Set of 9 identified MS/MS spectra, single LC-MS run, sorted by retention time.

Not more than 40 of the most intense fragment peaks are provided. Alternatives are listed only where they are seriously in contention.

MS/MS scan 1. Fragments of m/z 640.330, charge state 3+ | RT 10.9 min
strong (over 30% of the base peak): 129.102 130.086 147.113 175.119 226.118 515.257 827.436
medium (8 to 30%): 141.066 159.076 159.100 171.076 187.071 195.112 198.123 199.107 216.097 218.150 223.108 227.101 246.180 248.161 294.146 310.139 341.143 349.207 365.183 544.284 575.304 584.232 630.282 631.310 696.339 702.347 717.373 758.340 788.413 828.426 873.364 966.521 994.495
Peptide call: GRPQQEVQAHAAAPETTK (0.90)
Matched peaks:
147.113	y1
248.161	y2
349.207	y3
575.304	y5
717.373	y7
788.413	y8
696.339	b6
994.495	b9
129.102	y1-H2O
130.086	y1-NH3

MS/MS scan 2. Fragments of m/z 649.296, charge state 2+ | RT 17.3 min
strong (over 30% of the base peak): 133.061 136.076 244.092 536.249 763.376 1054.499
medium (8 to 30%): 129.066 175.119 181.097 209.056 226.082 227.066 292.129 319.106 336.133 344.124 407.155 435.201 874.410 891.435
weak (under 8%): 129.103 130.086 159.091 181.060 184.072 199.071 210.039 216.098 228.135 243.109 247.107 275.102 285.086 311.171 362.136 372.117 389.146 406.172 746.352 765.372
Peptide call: DQYQNITVC[+58.0055]R (0.90)
Matched peaks:
175.119	y1
336.133	y2
435.201	y3
536.249	y4
763.376	y6
891.435	y7
1054.499	y8
244.092	b2
407.155	b3
319.106	y2-NH3
746.352	y6-NH3
874.410	y7-NH3
226.082	b2-H2O
227.066	b2-NH3
389.146	b3-H2O
216.098	a2
228.135	internal NI
243.109	internal QN
292.129	internal QY
344.124	internal TVC[+58.0055]-H2O
362.136	internal TVC[+58.0055]
406.172	internal YQN
136.076	Imm-Y

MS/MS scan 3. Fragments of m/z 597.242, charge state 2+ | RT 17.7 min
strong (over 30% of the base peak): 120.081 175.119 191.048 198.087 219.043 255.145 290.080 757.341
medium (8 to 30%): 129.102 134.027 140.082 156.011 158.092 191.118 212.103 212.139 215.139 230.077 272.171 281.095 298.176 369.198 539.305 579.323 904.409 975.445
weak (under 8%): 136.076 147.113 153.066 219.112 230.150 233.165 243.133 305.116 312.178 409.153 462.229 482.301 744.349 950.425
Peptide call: GC[+58.0055]AFC[+58.0055]GGLGHR (0.90)
Matched peaks:
175.119	y1
312.178	y2
369.198	y3
539.305	y5
757.341	y7
904.409	y8
975.445	y9
219.043	b2
290.080	b3
158.092	y1-NH3
191.048	a2
191.118	internal AF-CO
219.112	internal AF
120.081	Imm-F

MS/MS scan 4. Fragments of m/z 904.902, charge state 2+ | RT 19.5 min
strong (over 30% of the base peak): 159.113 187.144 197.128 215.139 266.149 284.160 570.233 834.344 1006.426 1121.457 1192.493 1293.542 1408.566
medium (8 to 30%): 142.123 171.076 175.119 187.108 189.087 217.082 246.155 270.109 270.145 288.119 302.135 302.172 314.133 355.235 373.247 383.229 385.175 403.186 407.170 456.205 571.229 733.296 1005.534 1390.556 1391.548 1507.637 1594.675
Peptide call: ITSVDTADTATYYC[+58.0055]AR (0.90)
Matched peaks:
175.119	y1
246.155	y2
407.170	y3
570.233	y4
733.296	y5
834.344	y6
1006.426	y8
1121.457	y9
1192.493	y10
1293.542	y11
1408.566	y12
1507.637	y13
1594.675	y14
215.139	b2
302.172	b3
1390.556	y12-H2O
1391.548	y12-NH3
197.128	b2-H2O
284.160	b3-H2O
383.229	b4-H2O
187.144	a2
159.113	internal SV-CO
171.076	internal TS-H2O
187.108	internal SV
189.087	internal TS
217.082	internal DT
270.109	internal DTA-H2O
288.119	internal DTA
302.135	internal SVD

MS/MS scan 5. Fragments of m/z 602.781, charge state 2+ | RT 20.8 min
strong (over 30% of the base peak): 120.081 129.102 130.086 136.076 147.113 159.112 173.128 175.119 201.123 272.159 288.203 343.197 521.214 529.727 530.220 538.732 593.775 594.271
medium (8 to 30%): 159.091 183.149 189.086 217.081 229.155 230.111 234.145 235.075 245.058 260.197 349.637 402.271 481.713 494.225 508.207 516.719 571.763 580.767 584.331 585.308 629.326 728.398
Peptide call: C[+58.0055]TVDVPEDLR (0.90)
Matched peaks:
175.119	y1
288.203	y2
629.326	y5
728.398	y6
245.058	b2-H2O
235.075	a2
593.775	p-H2O²⁺
594.271	p-NH3²⁺

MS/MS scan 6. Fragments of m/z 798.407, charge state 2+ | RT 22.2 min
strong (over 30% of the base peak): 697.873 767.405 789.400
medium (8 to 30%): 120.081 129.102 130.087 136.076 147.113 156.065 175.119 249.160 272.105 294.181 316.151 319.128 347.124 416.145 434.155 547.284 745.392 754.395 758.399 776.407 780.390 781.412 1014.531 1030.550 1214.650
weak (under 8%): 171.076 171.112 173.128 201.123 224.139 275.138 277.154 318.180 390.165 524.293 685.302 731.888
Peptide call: IYC[+58.0055]KPHFNQLFK (0.90)
Matched peaks:
147.113	y1
294.181	y2
1030.550	y8
277.154	b2
129.102	y1-H2O
130.087	y1-NH3
249.160	a2
789.400	p-H2O²⁺
120.081	Imm-F
136.076	Imm-Y

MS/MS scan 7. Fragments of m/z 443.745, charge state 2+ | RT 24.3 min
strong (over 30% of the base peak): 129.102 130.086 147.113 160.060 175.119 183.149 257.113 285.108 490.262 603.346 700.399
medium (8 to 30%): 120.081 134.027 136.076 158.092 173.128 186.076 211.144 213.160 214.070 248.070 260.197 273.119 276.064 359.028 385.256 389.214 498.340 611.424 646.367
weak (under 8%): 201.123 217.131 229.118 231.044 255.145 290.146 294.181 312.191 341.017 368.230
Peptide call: NC[+58.0055]LLPLR (0.90)
Matched peaks:
175.119	y1
385.256	y3
498.340	y4
611.424	y5
276.064	b2
158.092	y1-NH3
368.230	y3-NH3
248.070	a2

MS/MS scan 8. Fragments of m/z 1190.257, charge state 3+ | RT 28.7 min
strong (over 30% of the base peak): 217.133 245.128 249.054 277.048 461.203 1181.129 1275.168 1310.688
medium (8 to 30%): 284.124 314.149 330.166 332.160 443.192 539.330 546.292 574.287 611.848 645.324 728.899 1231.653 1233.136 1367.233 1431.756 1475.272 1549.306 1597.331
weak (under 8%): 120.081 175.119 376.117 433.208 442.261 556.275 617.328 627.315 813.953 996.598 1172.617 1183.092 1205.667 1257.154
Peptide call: DC[+58.0055]VPFSELASTPSGAFFQGISFPEISTRPPLGR (0.90)
Matched peaks:
175.119	y1
539.330	y5
442.261	y8²⁺
996.598	y9
611.848	y11²⁺
728.899	y13²⁺
813.953	y15²⁺
1181.129	y22²⁺
1231.653	y23²⁺
1275.168	y24²⁺
1310.688	y25²⁺
1367.233	y26²⁺
1431.756	y27²⁺
1475.272	y28²⁺
1597.331	y30²⁺
277.048	b2
376.117	b3
1205.667	y11-NH3
1172.617	y22-NH3²⁺
249.054	a2
217.133	internal PF-CO
245.128	internal PF
314.149	internal PFS-H2O
330.166	internal SEL
332.160	internal PFS
461.203	internal PFSE
574.287	internal PFSEL
645.324	internal PFSELA
120.081	Imm-F

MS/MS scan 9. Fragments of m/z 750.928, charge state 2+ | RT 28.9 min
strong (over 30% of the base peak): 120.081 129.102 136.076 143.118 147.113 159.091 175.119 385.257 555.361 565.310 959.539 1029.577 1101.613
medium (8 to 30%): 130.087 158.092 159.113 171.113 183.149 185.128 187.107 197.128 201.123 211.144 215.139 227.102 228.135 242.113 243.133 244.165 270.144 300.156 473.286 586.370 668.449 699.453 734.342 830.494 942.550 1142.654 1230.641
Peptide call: VSTALSC[+58.0055]LLGLPLR (0.90)
Matched peaks:
175.119	y1
385.257	y3
555.361	y5
668.449	y6
942.550	y8
1029.577	y9
1142.654	y10
187.107	b2
158.092	y1-NH3
270.144	b3-H2O
159.113	a2

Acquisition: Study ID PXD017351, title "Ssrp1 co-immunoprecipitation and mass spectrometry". Taxonomy: Mus musculus. The study asks how the histone H2A/H2B chaperone FACT silences endogenous retroviruses in mouse embryonic stem cells. To find Ssrp1 interaction partners, HA-tagged Ssrp1 was immunoprecipitated from mouse embryonic stem cells and compared with cells expressing the HA tag alone. The sample: strain: E14 embryonic stem cells; material: cells; treatment: bait: 3HA-Ssrp1; extract: anti-HA immunoprecipitation. Digestion enzyme: trypsin. Tandem mass spectra were obtained on Q Exactive by means of HCD fragmentation.